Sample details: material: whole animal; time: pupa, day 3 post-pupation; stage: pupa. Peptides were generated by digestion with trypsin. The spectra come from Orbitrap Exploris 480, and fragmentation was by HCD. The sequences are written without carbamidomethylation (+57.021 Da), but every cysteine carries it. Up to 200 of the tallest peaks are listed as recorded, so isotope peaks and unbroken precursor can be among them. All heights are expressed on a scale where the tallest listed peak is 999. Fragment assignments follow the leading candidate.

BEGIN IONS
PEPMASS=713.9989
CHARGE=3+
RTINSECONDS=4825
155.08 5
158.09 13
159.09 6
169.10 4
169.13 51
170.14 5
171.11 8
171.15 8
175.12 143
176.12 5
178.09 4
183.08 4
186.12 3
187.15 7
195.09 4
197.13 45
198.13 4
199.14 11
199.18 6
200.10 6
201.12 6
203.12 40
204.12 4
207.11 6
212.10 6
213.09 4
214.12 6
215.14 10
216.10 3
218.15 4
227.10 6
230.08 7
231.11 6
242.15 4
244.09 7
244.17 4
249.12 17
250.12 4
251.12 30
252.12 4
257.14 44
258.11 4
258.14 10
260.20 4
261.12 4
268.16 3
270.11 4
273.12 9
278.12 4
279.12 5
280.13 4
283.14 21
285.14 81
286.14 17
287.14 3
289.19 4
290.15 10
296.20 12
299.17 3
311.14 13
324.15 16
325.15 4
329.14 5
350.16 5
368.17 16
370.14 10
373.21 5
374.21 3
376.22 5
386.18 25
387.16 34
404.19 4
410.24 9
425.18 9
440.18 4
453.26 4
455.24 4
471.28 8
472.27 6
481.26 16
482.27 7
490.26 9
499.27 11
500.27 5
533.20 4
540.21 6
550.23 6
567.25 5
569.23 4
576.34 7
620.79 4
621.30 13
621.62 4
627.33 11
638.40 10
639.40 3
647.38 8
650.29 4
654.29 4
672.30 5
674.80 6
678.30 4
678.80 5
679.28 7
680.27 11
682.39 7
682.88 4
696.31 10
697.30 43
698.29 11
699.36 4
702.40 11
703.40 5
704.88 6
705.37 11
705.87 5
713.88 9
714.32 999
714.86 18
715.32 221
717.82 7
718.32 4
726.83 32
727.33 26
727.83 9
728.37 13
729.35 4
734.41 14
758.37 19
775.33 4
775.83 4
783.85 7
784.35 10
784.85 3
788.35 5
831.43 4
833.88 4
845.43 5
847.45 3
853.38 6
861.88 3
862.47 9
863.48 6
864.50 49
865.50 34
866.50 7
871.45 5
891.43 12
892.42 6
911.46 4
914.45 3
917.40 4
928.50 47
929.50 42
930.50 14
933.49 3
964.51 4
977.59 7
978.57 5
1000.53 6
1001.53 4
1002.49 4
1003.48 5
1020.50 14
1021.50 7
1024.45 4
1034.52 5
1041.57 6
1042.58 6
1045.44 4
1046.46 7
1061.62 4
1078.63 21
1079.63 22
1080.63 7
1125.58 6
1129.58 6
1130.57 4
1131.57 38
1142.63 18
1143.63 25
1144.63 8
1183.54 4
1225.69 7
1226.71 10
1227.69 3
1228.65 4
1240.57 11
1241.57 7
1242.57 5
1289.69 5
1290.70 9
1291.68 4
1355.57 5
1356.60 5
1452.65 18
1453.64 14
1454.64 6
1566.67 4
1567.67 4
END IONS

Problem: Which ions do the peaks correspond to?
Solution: y1 175.12; y2 290.15; y4 490.26; y5 627.33; y6 728.37; y7 891.43; y9 1183.54; y10 1240.57; y10++ 620.79; y11 1355.57; y11++ 678.30; y12 1452.65; y12++ 726.83; y13 1566.67; y13++ 783.85; y16+++ 621.30; b2 279.12; y1-NH3 158.09; y2-NH3 273.12; y12-H2O++ 717.82; y13-NH3++ 775.33; b16-NH3++ 917.40; a2 251.12; internal PDG 270.11; internal PVV 296.20; internal PVVN 410.24; y1 isotope 176.12; a2 isotope 252.12; y12-H2O++ isotope 718.32; y12++ isotope 727.33; y12++ 2nd isotope 727.83; y13++ isotope 784.35; y13++ 2nd isotope 784.85; y10 isotope 1241.57; y10 2nd isotope 1242.57; y12 isotope 1453.64; y12 2nd isotope 1454.64; y13 isotope 1567.67

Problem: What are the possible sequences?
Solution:
  FMPVVNPDGYEYTHTVDR (99%)